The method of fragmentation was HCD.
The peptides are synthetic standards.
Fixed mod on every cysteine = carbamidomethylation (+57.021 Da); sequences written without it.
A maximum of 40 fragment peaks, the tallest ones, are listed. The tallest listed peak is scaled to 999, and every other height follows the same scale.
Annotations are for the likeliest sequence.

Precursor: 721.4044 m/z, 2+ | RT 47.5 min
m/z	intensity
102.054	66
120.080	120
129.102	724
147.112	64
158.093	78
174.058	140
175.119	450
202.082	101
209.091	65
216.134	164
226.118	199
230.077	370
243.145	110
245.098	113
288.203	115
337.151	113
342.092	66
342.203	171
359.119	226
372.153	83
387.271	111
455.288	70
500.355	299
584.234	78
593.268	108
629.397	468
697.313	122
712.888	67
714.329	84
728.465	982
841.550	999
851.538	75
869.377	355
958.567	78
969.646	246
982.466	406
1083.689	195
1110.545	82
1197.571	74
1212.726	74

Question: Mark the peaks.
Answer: 175.119 -> y1 +R; 288.203 -> y2 +L; 387.271 -> y3 +V; 500.355 -> y4 +L; 629.397 -> y5 +E; 728.465 -> y6 +V; 841.550 -> y7 +L; 969.646 -> y8 +K; 1083.689 -> y9 +N; 1212.726 -> y10 +E; 230.077 -> b2 +ND; 359.119 -> b3 +E; 158.093 -> y1-NH3; 342.092 -> b3-NH3; 584.234 -> b5-NH3; 697.313 -> b6-NH3; 202.082 -> a2; 712.888 -> parent-NH3++; 243.145 -> internal NK; 342.203 -> internal LVE; 455.288 -> internal LVEL; 102.054 -> imm E

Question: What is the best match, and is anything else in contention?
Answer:
  NDENKLVELVLR	secure, 99%

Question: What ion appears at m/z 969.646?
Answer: For m/z 969.646, the assignment is y8: the last 8 residues (KLVELVLR), charge 1+.

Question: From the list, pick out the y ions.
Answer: y1, y2, y3, y4, y5, y6, y7, y8, y9 and y10.

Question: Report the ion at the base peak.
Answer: The peak at m/z 841.550 is y7: the last 7 residues (LVELVLR), charge 1+.